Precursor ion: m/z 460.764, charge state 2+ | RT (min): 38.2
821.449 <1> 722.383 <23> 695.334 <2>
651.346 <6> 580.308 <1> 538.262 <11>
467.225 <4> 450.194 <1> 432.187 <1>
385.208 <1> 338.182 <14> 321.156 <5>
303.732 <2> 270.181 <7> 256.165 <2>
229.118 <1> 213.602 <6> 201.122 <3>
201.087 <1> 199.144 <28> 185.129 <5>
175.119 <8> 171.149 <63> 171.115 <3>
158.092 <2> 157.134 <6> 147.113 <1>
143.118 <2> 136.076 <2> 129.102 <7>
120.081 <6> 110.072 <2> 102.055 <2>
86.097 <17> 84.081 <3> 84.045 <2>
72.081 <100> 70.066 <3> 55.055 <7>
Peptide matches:
1) VVALAEYR | confident, 99%
Formula: C42H69N11O12
Residues the ladder does not order: none
Peak identities:
mz,ion
175.119,y1
338.182,y2
467.225,y3
538.262,y4
651.346,y5
722.383,y6
821.449,y7
199.144,b2
270.181,b3
158.092,y1-17
321.156,y2-17
450.194,y3-17
171.149,a2
143.118,internal-VA-28
157.134,internal-AL-28
171.115,internal-VA
185.129,internal-AL
201.087,internal-AE
256.165,internal-ALA
385.208,internal-ALAE
72.081,imm V
84.045,imm E-18
86.097,imm L/I
102.055,imm E
136.076,imm Y

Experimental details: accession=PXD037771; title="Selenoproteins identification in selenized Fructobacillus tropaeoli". Sampled organism(s): Fructobacillus tropaeoli. The sample: strain: CRL 2034; material: cell-free extract; medium: MRSf; time: 24 h growth; extract: size-exclusion chromatography selenium peak fraction, trypsin digest. Cleavage enzyme: trypsin. Fragmentation: HCD; instrument: Q Exactive HF.